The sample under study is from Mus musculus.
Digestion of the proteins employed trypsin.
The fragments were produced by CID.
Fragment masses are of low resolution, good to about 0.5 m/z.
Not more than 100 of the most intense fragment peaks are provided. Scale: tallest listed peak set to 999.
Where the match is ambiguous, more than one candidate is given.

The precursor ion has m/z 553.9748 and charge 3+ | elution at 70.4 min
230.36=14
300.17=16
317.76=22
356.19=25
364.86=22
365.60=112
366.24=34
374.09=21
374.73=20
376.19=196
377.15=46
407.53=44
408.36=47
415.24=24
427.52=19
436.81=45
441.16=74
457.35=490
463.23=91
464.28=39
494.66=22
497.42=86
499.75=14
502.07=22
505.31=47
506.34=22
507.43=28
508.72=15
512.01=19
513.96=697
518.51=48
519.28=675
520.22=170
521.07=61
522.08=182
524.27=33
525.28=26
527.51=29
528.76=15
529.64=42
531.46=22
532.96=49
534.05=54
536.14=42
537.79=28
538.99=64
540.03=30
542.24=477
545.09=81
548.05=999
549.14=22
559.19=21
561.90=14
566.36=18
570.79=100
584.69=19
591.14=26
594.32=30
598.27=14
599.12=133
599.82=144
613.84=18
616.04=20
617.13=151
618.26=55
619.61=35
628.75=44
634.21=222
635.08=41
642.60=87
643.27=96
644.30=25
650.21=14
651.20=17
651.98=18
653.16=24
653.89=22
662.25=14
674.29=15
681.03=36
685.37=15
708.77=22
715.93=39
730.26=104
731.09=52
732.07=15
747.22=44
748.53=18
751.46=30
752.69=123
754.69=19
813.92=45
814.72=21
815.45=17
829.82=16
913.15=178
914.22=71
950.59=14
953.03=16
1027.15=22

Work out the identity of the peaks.
376.19 -> y1, 463.23 -> y2, 520.22 -> y3, 374.09 -> b2, 457.35 -> b6^2, 513.96 -> b7^2, 570.79 -> b8^2, 599.12 -> b9^2, 643.27 -> b10^2, 365.60 -> y5-NH3^2 or y5-H2O^2, 634.21 -> y4 or b4-NH3, 548.05 -> p-H2O^3, 377.15 -> y1 isotope, 464.28 -> y2 isotope, 521.07 -> y3 isotope

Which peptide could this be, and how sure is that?
[+229.1629]-SGNYYVLNGSK[+229.1629] (prob. 99%)

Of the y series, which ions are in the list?
y1, y2 and y3.